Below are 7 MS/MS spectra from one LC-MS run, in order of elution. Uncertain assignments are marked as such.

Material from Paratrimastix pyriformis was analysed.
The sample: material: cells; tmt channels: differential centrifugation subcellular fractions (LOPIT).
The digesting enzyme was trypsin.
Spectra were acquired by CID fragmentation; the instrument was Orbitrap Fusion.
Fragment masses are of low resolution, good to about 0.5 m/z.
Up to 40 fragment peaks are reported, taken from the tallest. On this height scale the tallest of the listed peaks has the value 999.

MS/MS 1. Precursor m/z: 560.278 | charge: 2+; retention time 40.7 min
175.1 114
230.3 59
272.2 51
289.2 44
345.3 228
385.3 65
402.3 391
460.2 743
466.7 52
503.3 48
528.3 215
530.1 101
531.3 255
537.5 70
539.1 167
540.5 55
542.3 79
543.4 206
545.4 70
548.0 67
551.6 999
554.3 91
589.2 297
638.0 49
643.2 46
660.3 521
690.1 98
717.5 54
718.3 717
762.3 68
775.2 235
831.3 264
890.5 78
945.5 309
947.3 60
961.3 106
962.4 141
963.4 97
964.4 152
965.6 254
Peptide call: (tmt)-N(deam)DEELNR
Confidence in the match: firm, 99%
Fragment ions: 551.6 (parent-H2O^2), 460.2 (b(2)), 718.3 (b(4)), 660.3 (y(5)), 402.3 (y(3)), 945.5 (b(6)), 589.2 (b(3)), 831.3 (b(5)), 531.3 (y(4)), 775.2 (y(6)), 345.3 (b(1)), 175.1 (y(1)), 385.3 (y(3)-NH3), 272.2 (y(2)-NH3), 289.2 (y(2))

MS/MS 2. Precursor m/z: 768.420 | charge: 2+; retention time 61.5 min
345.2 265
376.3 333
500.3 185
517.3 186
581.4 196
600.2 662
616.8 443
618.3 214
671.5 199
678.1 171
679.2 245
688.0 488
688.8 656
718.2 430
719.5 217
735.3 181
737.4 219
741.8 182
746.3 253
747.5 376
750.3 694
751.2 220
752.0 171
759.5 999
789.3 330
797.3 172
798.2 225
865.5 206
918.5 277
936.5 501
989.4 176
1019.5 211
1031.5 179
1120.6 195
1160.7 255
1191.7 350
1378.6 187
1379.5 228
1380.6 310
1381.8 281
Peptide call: (tmt)-N(deam)ATTEGNLEK(tmt)
Confidence in the match: firm, 99%
Fragment ions: 759.5 (parent-H2O^2), 747.5 (b(5)), 1191.7 (y(9)), 376.3 (y(1)), 789.3 (y(5)), 918.5 (y(6) or b(7)), 345.2 (b(1)), 1160.7 (b(9)), 618.3 (b(4) or y(3)), 1019.5 (y(7)), 1120.6 (y(8)), 517.3 (b(3)), 500.3 (b(3)-NH3), 1031.5 (b(8))

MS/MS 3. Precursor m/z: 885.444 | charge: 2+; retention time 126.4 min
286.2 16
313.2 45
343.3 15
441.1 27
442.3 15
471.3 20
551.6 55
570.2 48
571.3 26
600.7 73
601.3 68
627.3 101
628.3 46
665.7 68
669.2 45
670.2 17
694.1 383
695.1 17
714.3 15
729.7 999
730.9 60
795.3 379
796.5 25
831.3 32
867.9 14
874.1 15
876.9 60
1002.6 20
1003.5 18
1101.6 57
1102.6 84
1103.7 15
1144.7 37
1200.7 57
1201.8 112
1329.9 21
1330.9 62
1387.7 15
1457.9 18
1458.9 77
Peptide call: (tmt)-LQGVSC(cam)QVVEGAMY
Confidence in the match: good, 90%
Fragment ions: 627.3 (b(4)), 1200.7 (b(9)), 1101.6 (b(8)), 570.2 (y(5)), 628.3 (b(4) isotope), 313.2 (y(2)), 669.2 (y(6)), 441.1 (y(4)), 1329.9 (b(10)), 1002.6 (b(7)), 670.2 (y(6) isotope), 343.3 (b(1))

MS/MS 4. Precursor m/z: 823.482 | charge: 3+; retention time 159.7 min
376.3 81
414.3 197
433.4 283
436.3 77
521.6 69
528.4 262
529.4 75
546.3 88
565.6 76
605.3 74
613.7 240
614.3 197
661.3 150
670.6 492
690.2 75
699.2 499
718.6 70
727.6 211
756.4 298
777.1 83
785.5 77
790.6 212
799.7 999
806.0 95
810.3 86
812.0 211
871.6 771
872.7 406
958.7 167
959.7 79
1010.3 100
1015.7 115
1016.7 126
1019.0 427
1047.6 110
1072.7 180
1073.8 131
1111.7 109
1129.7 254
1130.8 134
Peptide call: (tmt)-ALNPNW(kyn)ILAIGGGSPIDLGK(tmt)
Confidence in the match: fair, 80%
Fragment ions: 799.7 (b(14)^2), 871.6 (y(6)), 699.2 (b(11)^2), 670.6 (b(10)^2), 1019.0 (b(18)^2), 872.7 (y(6) isotope), 756.4 (b(13)^2 or y(5)-H2O), 433.4 (y(2)), 528.4 (b(3)), 1129.7 (y(10)), 790.6 (b(14)-H2O^2), 727.6 (b(12)^2), 414.3 (b(2)), 1072.7 (y(9)), 958.7 (y(7)), 1130.8 (y(10) isotope), 1073.8 (y(9) isotope), 1015.7 (y(8)), 1111.7 (y(10)-H2O), 546.3 (y(3)), 376.3 (y(1)), 959.7 (y(7) isotope), 436.3 (y(6)^2), 565.6 (y(10)^2), 690.2 (b(11)-H2O^2), 718.6 (b(12)-H2O^2)

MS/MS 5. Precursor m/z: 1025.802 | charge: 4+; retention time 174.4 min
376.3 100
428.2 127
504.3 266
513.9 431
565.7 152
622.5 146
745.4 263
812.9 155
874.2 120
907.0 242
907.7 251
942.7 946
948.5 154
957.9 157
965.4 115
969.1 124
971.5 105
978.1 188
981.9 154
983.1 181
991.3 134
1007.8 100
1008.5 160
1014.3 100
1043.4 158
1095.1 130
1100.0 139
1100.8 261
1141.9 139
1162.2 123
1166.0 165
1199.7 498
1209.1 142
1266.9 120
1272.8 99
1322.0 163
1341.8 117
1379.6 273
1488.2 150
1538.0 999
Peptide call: (tmt)-LSGDATVGEALVDVQQTMTAIQEHSYVPLAQIQK(tmt) isolated at M+1
Confidence in the match: speculative, 30%
Alternatives: (tmt)-LSGDATVGEALVDVQQTMTAIQ(deam)EHSYVPLAQIQK(tmt) (speculative, 20%)
Fragment ions for the first candidate: 513.9 (y(7)^2), 1379.6 (y(22)^2), 504.3 (y(2)), 745.4 (y(4)), 907.0 (b(16)^2), 1166.0 (b(21)^2), 1322.0 (y(21)^2), 957.9 (b(17)^2), 948.5 (b(17)-H2O^2), 1488.2 (b(26)^2), 622.5 (b(11)^2), 1100.0 (b(20)-H2O^2), 1014.3 (b(18)-H2O^2 or y(25)^3), 376.3 (y(1))

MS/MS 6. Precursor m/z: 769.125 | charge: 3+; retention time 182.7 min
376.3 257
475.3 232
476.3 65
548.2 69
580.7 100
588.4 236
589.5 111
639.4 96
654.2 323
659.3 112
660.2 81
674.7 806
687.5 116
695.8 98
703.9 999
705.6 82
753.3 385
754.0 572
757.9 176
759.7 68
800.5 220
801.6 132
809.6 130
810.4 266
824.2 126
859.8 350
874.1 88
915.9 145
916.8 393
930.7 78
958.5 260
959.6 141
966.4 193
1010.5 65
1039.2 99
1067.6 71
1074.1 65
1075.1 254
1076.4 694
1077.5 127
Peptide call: (tmt)-GC(cam)IVSPDIAILDLVLVK(tmt) with a sodium ion in place of a proton (+21.982 Da); the site is not settled
Confidence in the match: good, 90%
Fragment ions: 674.7 (y(10)^2), 753.3 (b(12)^2), 859.8 (b(14)^2), 810.4 (b(13)^2), 958.5 (b(7)), 376.3 (y(1)), 588.4 (y(3)), 475.3 (y(2)), 800.5 (y(5)), 915.9 (b(15)^2), 959.6 (b(7) isotope), 801.6 (y(5) isotope), 824.2 (y(13)^2), 687.5 (y(4)), 659.3 (b(4)), 589.5 (y(3) isotope), 1010.5 (y(16)^2), 476.3 (y(2) isotope)

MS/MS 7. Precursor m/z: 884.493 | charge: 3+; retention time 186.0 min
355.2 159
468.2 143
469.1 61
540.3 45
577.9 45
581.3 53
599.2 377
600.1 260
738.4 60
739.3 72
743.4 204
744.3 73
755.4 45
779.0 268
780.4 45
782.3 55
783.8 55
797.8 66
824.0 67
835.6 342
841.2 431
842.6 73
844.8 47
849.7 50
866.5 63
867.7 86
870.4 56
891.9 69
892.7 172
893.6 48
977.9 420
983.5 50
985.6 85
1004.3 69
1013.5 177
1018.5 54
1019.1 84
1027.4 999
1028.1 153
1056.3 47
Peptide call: (tmt)-LNVATQEWSQVALLNGVPEQIL
Confidence in the match: tentative, 60%
Fragment ions: 1027.4 (b(17)^2), 977.9 (b(16)^2), 599.2 (y(5)), 835.6 (b(13)^2), 779.0 (b(12)^2), 743.4 (b(11)^2), 355.2 (y(3)-H2O), 985.6 (b(7)), 738.4 (y(7)-NH3), 581.3 (y(5)-H2O), 755.4 (y(7))